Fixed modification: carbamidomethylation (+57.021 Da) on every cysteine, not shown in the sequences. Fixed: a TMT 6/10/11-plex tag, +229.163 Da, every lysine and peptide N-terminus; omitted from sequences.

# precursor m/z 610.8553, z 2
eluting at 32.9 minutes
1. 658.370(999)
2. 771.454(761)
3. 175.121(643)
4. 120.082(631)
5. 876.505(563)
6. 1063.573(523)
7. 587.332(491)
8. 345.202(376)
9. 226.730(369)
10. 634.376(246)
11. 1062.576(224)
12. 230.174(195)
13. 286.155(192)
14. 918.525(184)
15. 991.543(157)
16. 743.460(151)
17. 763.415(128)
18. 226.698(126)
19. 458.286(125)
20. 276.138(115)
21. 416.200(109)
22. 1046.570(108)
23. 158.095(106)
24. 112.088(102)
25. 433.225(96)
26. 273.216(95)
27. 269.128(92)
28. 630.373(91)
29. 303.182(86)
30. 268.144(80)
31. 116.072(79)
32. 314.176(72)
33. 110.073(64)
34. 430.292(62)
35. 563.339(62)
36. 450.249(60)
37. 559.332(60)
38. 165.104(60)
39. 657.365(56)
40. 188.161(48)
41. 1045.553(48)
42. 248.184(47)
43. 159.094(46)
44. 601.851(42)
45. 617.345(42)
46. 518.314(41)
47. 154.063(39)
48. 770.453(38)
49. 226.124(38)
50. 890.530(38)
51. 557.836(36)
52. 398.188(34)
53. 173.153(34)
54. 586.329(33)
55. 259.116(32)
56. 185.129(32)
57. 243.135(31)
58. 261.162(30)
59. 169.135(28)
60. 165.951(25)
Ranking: {"DLEALFQR": "99%"}
Molecular formula: C52[13C]4H90N13[15N]O16
Precursor mass error: +16.1 ppm
Matched intensity: 72%
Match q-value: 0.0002
Order not shown by the fragments: none
Ions assigned: y1 175.121; y2 303.182; y3 450.249; y4 563.339; y5 634.376; y6 763.415; y7 876.505; b1 345.202; b2 458.286; b3 587.332; b4 658.370; b5 771.454; b6 918.525; y1-NH3 158.095; y2-NH3 286.155; y3-NH3 433.225; y5-NH3 617.345; a2 430.292; a3 559.332; a4 630.373; a5 743.460; a6 890.530; p-H2O++ 601.851; internal AL 185.129; internal LE 243.135; internal LF 261.162; internal FQ 276.138; internal LEA 314.176; Imm-R-NH3 112.088; Imm-F 120.082; cleaved tag 230.174

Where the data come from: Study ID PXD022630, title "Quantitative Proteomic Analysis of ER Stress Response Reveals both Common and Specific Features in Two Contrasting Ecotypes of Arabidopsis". The specimen is from Arabidopsis thaliana. Sample details: material: whole seedlings. Proteins were digested with trypsin. For these measurements the instrument was Q Exactive and fragmentation was done by HCD.